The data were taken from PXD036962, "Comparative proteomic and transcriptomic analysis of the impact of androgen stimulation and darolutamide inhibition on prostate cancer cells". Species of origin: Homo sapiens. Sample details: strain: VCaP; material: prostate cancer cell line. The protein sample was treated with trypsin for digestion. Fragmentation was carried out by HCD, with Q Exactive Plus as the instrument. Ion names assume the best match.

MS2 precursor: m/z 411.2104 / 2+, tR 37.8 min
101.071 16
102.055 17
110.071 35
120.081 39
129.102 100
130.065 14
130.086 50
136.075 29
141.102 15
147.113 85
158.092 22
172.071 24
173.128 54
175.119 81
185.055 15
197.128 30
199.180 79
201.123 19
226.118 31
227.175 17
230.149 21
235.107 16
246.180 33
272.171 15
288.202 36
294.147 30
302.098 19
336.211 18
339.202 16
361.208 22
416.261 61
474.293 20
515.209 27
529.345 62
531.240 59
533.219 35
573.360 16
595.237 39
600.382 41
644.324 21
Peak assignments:
ion	m/z
y1-H2O	129.102
y1	147.113
a2	199.180
y5-CH4SO	531.240
y1-NH3	130.086
y5	595.237
y2	294.147
y2-CH4SO	230.149
y6-CH4SO	644.324
ADD internal	302.098
b2	227.175
Leading candidate: LLADDM[Oxidation]K
Confidence: strong, 85%
Modified residues: oxidation on M6
Calculated monoisotopic mass: 820.4001 Da
Error: +7.5 ppm
Share of listed intensity explained: 38%
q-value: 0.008
Protein match: Long-chain-fatty-acid--CoA ligase 5 (ACSL5, Q9ULC5)
Species: Homo sapiens
Observed mass: 820.406 Da
Order not shown by the fragments: A3-D5